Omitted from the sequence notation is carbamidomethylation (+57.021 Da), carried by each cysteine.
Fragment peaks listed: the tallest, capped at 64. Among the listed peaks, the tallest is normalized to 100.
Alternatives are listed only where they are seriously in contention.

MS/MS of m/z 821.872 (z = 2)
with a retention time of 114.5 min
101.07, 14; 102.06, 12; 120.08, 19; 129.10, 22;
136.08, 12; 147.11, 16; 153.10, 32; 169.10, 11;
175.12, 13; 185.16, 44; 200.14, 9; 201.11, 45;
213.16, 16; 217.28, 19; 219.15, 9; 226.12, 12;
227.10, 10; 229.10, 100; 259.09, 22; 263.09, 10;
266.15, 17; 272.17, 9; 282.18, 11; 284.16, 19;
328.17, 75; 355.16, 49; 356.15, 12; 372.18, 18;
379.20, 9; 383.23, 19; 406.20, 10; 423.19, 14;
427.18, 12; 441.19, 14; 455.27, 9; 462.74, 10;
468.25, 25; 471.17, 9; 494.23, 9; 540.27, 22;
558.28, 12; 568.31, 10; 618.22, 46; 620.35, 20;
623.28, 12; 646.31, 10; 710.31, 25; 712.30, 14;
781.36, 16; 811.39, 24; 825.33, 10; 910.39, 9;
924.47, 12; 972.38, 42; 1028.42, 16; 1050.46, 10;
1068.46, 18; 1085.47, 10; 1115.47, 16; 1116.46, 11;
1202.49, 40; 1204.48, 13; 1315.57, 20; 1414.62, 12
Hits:
1. EEISVLPQEPEEDE 90%
Modifications: none | Monoisotopic mass: 1641.7257 Da | Explained intensity: 18% | Cleavages seen: 6 of 13 | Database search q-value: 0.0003 | Taxon: Homo sapiens | Order not shown by the fragments: S4-V5, P7-E9, P10-E12, D13-E14
Identified fragments:
101.07, 14 <imm Q>; 102.06, 12 <a1>; 120.08, 19 <?>; 129.10, 22 <?>;
136.08, 12 <?>; 147.11, 16 <?>; 153.10, 32 <?>; 169.10, 11 <?>;
175.12, 13 <?>; 185.16, 44 <?>; 200.14, 9 <?>; 201.11, 45 <?>;
213.16, 16 <?>; 217.28, 19 <?>; 219.15, 9 <?>; 226.12, 12 <?>;
227.10, 10 <?>; 229.10, 100 <?>; 259.09, 22 <b2>; 263.09, 10 <y2>;
266.15, 17 <?>; 272.17, 9 <?>; 282.18, 11 <?>; 284.16, 19 <?>;
328.17, 75 <?>; 355.16, 49 <?>; 356.15, 12 <?>; 372.18, 18 <b3>;
379.20, 9 <?>; 383.23, 19 <?>; 406.20, 10 <?>; 423.19, 14 <?>;
427.18, 12 <?>; 441.19, 14 <b4-18>; 455.27, 9 <?>; 462.74, 10 <?>;
468.25, 25 <?>; 471.17, 9 <?>; 494.23, 9 <?>; 540.27, 22 <b5-18>;
558.28, 12 <b5>; 568.31, 10 <?>; 618.22, 46 <y5>; 620.35, 20 <?>;
623.28, 12 <?>; 646.31, 10 <?>; 710.31, 25 <?>; 712.30, 14 <?>;
781.36, 16 <?>; 811.39, 24 <?>; 825.33, 10 <?>; 910.39, 9 <?>;
924.47, 12 <?>; 972.38, 42 <y8>; 1028.42, 16 <?>; 1050.46, 10 <?>;
1068.46, 18 <?>; 1085.47, 10 <y9>; 1115.47, 16 <?>; 1116.46, 11 <?>;
1202.49, 40 <?>; 1204.48, 13 <?>; 1315.57, 20 <?>; 1414.62, 12 <?>
Looks chimeric with: PMVISSGMQSMDTMK [z=2] - y1 147.11, b2 229.10, b3 328.17, y3 379.20, y4 494.23, y6 712.30, y9 1028.42, y11 1202.49, y12 1315.57

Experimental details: The sample was taken from Homo sapiens. Experimental condition: material: brain tissue; clinical group: control. Peptides were generated by digestion with trypsin. Instrument: Q Exactive HF, HCD.